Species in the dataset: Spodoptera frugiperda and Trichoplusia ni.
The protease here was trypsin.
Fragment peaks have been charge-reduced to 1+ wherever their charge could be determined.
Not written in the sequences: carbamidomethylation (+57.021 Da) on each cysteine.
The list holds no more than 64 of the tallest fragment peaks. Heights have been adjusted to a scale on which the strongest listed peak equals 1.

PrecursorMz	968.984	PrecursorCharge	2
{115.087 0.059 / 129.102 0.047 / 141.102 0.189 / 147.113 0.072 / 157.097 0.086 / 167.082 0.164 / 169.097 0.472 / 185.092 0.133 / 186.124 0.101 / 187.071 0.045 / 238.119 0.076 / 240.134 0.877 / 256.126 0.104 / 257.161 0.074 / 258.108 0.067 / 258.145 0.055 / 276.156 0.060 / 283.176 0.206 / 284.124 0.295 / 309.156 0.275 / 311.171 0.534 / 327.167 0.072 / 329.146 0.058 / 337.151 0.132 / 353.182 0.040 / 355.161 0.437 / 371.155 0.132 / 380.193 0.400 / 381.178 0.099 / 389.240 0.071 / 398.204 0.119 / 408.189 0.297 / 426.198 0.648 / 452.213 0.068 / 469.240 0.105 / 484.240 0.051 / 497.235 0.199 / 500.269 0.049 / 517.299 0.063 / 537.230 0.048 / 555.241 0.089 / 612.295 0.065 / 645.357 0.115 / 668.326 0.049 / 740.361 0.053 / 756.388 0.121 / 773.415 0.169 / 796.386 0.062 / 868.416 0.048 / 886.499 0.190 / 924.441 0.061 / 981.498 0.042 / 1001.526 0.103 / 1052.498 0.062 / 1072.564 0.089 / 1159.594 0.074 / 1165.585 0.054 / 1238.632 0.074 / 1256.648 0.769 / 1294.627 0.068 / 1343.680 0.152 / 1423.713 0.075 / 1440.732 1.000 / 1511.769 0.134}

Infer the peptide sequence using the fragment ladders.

Precursor m/z 968.984, charge 2+, neutral mass 1935.953 Da.

y ladder, read from the C-terminal end, beginning with water plus a proton (19.018):
y1 147.113: +128.095 = K
y2 276.156: +129.043 = E
y3 389.240: +113.084 = L/I
y4 517.299: +128.059 = Q
y5 645.357: +128.058 = Q
y6 773.415: +128.058 = Q
y7 886.499: +113.084 = L/I
y8 1001.526: +115.027 = D
y9 1072.564: +71.038 = A
y10 1159.594: +87.030 = S
y11 1256.648: +97.054 = P
y12 1343.680: +87.032 = S
y13 1440.732: +97.052 = P
y14 1511.769: +71.037 = A
Step from the last y ion to MH+: 425.19 = residues not identified by this step

With a proton (1.007) as the starting point, the b ladder from the N-terminus reads:
b? 187.071: +186.064 = possibly W, or A + D, or E + G
b? 284.124: +97.053 = P
b? 355.161: +71.037 = A
b? 426.198: +71.037 = A
b? 497.235: +71.037 = A

Reading, N- to C-terminus: {186.064}PAAAPSPSADLQQQLEK (unresolved stretches are given as masses). I and L are not distinguished.

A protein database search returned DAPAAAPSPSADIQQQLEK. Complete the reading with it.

DA weighs 186.064, for the gap of 186.064.
Calculated mass 1935.954 Da; observed 1935.953 Da.

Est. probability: 0.99
Fragment ions: y13 (1440.732), int APA (240.134), y11 (1256.648), b5 (426.198), int APAA (311.171), int AP (169.097), b4 (355.161), b5-H2O (408.189), b3 (284.124), b6 (497.235), y7 (886.499), int AP-CO (141.102), y6 (773.415), int PS-H2O (167.082), y12 (1343.680), y14 (1511.769), int PS (185.092), int PSAD (371.155), b4-H2O (337.151), y14 2+ (756.388), a5 (398.204), y5 (645.357), a6 (469.240), a3 (256.126), y8 (1001.526), int PSPSAD (555.241), y9 (1072.564), int PS-CO (157.097), y13-NH3 (1423.713), y10 (1159.594), y11-H2O (1238.632), a4 (327.167), y1 (147.113), y3 (389.240), int PSADIQ (612.295), y4 (517.299), y2 (276.156), y2-H2O (258.145), int PSADI (484.240), y4-NH3 (500.269), y1-H2O (129.102), b2 (187.071), int APSP (353.182)